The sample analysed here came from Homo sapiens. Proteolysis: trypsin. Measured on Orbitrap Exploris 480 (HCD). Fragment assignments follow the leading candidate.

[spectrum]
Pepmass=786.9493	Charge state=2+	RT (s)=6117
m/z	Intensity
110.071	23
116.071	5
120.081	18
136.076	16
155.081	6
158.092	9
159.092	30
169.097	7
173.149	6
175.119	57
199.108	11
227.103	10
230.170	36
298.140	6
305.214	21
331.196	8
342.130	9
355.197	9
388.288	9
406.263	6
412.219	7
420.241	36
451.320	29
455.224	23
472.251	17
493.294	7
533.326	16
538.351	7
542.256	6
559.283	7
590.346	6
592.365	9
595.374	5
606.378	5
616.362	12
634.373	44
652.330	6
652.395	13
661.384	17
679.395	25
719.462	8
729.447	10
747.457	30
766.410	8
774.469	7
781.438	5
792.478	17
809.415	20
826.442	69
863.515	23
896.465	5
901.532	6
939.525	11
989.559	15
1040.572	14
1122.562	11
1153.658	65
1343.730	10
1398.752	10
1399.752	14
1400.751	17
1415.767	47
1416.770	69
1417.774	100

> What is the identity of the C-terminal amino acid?
R, arginine.

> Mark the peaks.
826.442 = y8, 1153.658 = y11, 175.119 = y1, 634.373 = b3, 420.241 = b1, 747.457 = b4, 455.224 = y4-NH3, 305.214 = whole tag, 809.415 = y8-NH3, 472.251 = y4, 533.326 = b2, 1040.572 = y10, 616.362 = b3-H2O, 939.525 = y9, 729.447 = b4-H2O, 355.197 = internal PGLS, 158.092 = y1-NH3, 719.462 = a4, 559.283 = y5, 298.140 = internal PAE, 901.532 = b6, 542.256 = y5-NH3, 606.378 = a3

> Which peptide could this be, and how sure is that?
#1 [TMTpro]-DLTIPGLSPAER: 0.99
Further peaks fit a co-eluting peptide: [TMTpro]-TSVSLAWSVPEDEGGSK[TMTpro] (3+), giving 451.320 = y1, 493.294 = b2, 538.351 = y2, 592.365 = b3, 595.374 = y3, 652.395 = y4, 679.395 = b4, 781.438 = y5, 792.478 = b5, 863.515 = b6, 896.465 = y6, 1122.562 = y8